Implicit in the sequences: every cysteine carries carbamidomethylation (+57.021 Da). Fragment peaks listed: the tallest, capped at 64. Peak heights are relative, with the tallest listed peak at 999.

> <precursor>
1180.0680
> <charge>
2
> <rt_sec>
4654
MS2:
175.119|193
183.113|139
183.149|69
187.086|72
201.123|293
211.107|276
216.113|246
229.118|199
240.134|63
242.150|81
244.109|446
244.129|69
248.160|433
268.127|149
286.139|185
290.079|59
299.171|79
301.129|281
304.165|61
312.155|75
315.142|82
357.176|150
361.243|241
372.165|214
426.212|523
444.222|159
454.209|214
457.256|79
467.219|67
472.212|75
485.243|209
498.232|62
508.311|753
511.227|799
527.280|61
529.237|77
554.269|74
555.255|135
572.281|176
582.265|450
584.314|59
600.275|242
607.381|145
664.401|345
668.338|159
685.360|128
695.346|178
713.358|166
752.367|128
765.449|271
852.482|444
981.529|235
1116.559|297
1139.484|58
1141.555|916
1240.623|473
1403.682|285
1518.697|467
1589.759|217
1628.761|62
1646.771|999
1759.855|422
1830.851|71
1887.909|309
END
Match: EVGWGALGADYVCESTGVFLTK
Assignment confidence: 0.99
Formula: C106H159N25O34S
Precursor error: +0.5 ppm
From protein: Glyceraldehyde-3-phosphate dehydrogenase (GapC1, Q9M7R4)
Taxon: Phaeodactylum tricornutum
Precursor neutral mass: 2358.121 Da
Fragment annotation: 248.160 y2; 361.243 y3; 508.311 y4; 607.381 y5; 664.401 y6; 765.449 y7; 852.482 y8; 981.529 y9; 1141.555 y10; 1240.623 y11; 1403.682 y12; 1518.697 y13; 1589.759 y14; 1646.771 y15; 1759.855 y16; 1887.909 y18; 229.118 b2; 286.139 b3; 529.237 b5; 600.275 b6; 713.358 b7; 1628.761 y15-H2O; 211.107 b2-H2O; 268.127 b3-H2O; 454.209 b4-H2O; 511.227 b5-H2O; 582.265 b6-H2O; 695.346 b7-H2O; 752.367 b8-H2O; 201.123 a2; 572.281 a6; 216.113 internal GW-CO; 242.150 internal GAL; 244.109 internal GW; 290.079 internal CE; 299.171 internal GALG; 301.129 internal GWG; 304.165 internal GVF; 315.142 internal WGA; 357.176 internal LGAD; 372.165 internal GWGA

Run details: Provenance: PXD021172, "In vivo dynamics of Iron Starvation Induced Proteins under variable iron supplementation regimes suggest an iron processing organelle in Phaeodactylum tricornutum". Species sampled: Phaeodactylum tricornutum. The sample: material: cells. Peptides were produced with trypsin as the protease. The peptides were measured on Q Exactive Plus.